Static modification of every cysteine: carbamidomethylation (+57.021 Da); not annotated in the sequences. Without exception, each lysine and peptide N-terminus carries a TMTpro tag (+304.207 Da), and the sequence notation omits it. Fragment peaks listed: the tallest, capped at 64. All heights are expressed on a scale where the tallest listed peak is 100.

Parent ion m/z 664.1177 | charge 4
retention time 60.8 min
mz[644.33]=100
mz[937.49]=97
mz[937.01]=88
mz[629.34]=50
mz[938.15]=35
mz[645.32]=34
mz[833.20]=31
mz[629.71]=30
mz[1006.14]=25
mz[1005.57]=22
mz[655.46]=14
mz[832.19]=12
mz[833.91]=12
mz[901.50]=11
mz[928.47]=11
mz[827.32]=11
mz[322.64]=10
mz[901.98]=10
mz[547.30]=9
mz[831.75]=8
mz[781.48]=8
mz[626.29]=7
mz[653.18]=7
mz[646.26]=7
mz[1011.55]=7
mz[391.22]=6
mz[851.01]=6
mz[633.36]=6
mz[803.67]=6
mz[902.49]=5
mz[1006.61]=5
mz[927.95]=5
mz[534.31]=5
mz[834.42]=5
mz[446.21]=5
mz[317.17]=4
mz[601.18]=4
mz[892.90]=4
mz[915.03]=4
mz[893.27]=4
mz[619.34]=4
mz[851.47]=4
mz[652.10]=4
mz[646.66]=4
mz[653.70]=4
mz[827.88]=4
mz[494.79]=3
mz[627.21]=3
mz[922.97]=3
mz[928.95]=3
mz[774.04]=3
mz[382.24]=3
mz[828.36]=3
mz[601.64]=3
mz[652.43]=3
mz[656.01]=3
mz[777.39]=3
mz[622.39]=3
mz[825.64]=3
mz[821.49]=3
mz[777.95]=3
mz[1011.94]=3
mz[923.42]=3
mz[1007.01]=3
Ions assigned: y3 317.17 | y6++ 322.64 | y4 446.21 | b2 534.31 | y5 547.30 | b3 633.36 | y6 644.33 | y6 isotope 645.32 | y7 781.48 | b20+++ 827.32 | y15++ 833.20 | b12++ 851.01 | b13++ 901.50 | b14-H2O++ or b14-NH3++ 928.47 | b14++ 937.49 | b15++ 1005.57
First choice: QTVQNLNVRPVFTAHPTEAAR
Match probability: 99%
Mods: only the fixed ones
Molecular formula: C110[13C]7H190N34[15N]2O34
Calculated mass: 2652.4421 Da
Error: -0.1 ppm
Matched intensity: 46%
Bonds covered: 11 of 20
Species: Streptomyces formicae
Precursor neutral mass: 2652.442 Da
Order taken from the database: Q1-T2, Q4-L6, N7-F12

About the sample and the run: organism=Streptomyces formicae. Experimental condition: material: whole-cell biomass; medium: SFM agar; time: 5 days growth. For digestion, trypsin was used. Tandem mass spectra were obtained on Orbitrap Eclipse by means of CID fragmentation. Fragment tolerance: 0.5 m/z.